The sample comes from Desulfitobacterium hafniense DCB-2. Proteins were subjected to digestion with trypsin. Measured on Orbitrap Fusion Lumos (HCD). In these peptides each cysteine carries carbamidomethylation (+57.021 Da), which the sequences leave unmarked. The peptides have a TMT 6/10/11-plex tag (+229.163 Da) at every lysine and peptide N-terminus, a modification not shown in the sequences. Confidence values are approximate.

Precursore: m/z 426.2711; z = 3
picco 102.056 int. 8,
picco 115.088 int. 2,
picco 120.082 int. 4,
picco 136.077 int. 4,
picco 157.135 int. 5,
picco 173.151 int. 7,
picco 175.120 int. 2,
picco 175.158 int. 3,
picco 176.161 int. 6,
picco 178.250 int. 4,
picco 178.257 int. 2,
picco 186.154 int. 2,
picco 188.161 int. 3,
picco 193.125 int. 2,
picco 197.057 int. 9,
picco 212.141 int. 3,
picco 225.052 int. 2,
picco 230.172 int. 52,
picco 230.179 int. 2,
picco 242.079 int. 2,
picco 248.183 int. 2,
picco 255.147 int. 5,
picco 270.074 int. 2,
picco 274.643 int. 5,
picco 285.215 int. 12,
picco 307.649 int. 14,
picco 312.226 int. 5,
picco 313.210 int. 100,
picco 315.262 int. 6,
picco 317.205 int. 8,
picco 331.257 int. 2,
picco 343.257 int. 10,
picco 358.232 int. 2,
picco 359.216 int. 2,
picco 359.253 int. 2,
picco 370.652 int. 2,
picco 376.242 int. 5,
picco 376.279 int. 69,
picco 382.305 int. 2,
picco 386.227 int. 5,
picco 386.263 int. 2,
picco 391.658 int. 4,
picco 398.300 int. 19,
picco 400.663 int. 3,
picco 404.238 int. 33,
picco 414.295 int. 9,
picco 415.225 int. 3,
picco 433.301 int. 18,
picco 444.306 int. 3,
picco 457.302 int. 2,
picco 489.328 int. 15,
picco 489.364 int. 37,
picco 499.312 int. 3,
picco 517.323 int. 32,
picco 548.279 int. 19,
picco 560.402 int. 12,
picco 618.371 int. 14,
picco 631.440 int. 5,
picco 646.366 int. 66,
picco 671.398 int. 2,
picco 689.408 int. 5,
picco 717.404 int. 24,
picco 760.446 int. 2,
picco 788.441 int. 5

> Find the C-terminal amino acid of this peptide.
K, lysine.

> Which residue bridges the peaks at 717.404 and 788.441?
The two peaks differ by 71.037; this matches alanine (A), residue mass 71.037.

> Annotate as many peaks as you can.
{"102.056": "immonium E", "230.172": "whole tag", "317.205": "b1", "359.253": "y1-NH3", "376.242": "a2", "376.279": "y1", "386.227": "b2-H2O", "404.238": "b2", "489.328": "a3", "489.364": "y2", "499.312": "b3-H2O", "517.323": "b3", "560.402": "y3", "618.371": "a4", "631.440": "y4", "646.366": "b4", "689.408": "a5", "717.404": "b5", "760.446": "a6", "788.441": "b6"}

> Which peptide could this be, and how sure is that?
SSLEAALK
Confidence: almost certain

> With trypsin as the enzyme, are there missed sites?
No.

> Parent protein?
Outer membrane efflux protein (Dhaf_4479, B8FWI2), residues 201 to 208.

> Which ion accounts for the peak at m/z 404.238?
Identity of m/z 404.238: b2 - the first 2 residues (SS), charge 1+.